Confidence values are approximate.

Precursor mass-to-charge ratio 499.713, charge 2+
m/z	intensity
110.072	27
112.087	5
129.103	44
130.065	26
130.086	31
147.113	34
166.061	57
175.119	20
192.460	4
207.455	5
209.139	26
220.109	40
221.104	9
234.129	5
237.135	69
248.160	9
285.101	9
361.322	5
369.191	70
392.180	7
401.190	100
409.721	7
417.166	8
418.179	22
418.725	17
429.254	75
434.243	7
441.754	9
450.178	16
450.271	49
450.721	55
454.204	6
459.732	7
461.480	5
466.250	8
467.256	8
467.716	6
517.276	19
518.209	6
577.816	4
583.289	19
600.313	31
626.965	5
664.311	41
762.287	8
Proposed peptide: VHM(ox)T(ph)WTK 90%; VHM(ox)TWT(ph)K 5%
Positional isomers that this scan does not fully resolve.
PTMs: oxidation on M3 and phosphorylation on T4 | Calculated mass: 997.4093 Da | Cleavages seen: 5 of 6 | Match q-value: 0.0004 | Protein: Solute carrier family 12 member 6 (SLC12A6, Q9UHW9) | Protein positions: 1045-1051 | Observed mass: 997.411 Da
Marked peaks for the leading candidate: imm(H) = 110.072 | y1-18 = 129.103 | y1-17 = 130.086 | y1 = 147.113 | a2 = 209.139 | b2 = 237.135 | y2 = 248.160 | int. HM(ox) = 285.101 | y6-98^2 = 401.190 | y6-64^2 = 418.179 | y3 = 434.243 | y6^2 = 450.178 | precursor-98^2 = 450.721 | y4-98 = 517.276 | y5-98 = 664.311 | y5 = 762.287

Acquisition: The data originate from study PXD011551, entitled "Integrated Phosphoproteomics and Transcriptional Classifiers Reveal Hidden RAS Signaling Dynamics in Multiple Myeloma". The sample analysed here came from Homo sapiens. Phosphoproteomics of human multiple myeloma cell lines to study RAS-related signaling. Here two lines, MM.1S and AMO-1, are profiled in three biological replicates each, label-free. Sample conditions: health: multiple myeloma; strain: MM.1S; extract: phosphopeptide enrichment (Fe3+-IMAC). Digested with trypsin. Which instrument and fragmentation? Q Exactive Plus and HCD.